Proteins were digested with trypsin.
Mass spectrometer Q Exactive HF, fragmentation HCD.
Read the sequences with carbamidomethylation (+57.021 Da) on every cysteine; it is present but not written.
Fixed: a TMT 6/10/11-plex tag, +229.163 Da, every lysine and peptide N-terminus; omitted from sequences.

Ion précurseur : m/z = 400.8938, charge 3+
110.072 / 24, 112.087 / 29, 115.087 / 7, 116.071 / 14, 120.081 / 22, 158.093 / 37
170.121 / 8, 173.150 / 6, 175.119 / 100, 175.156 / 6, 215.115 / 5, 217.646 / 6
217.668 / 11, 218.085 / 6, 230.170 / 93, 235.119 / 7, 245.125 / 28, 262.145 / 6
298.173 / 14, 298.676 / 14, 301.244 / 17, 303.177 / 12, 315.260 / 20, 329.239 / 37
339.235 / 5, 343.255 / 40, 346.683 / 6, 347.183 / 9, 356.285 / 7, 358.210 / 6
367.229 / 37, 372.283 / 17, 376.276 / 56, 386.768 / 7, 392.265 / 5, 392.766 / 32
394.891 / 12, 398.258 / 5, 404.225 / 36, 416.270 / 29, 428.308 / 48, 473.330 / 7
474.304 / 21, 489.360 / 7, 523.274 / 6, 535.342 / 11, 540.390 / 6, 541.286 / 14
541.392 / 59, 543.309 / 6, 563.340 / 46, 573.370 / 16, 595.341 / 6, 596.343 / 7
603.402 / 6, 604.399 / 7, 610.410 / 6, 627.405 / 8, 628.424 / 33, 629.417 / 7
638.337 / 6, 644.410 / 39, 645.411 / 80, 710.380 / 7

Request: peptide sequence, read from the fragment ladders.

Precursor: m/z 400.8938; charge: 3+; neutral mass: 1199.660 Da.

The y ladder begins at 19.018 (water plus a proton) and is read from the C-terminus:
y1 175.119: +156.101 = R
y? 303.177: +128.058 = a gap that may be Q, or A + G (this step gives no order)
y? 404.225: +101.048 = T
y? 541.286: +137.061 = H
y? 638.337: +97.051 = P
From the last y ion up to MH+: 562.33 = a gap that may be F + W, after taking off the terminal +229.16 (this step gives no order)

Beginning at a proton (1.007), read the b ions from the N-terminus:
b1 329.239: +328.232 = V with the terminal +229.16
b2 416.270: +87.031 = S
b3 563.340: +147.070 = F

Putting the steps together: VSFPHT[128.058 Da]R. This is not a full sequence.

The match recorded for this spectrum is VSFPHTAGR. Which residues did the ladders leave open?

AG weighs 128.059, for the gap of 128.058.
Its calculated mass is 1199.661 Da, and the precursor gives 1199.660.

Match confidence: very high
Matched peaks:
110.07,immonium H
112.09,immonium R-NH3
120.08,immonium F
158.09,y1-NH3
175.12,y1
215.12,y2-NH3
230.17,whole tag
301.24,a1
303.18,y3
329.24,b1
394.89,parent-H2O³⁺
398.26,b2-H2O
404.23,y4
416.27,b2
523.27,y5-H2O
535.34,a3
541.29,y5
563.34,b3
638.34,y6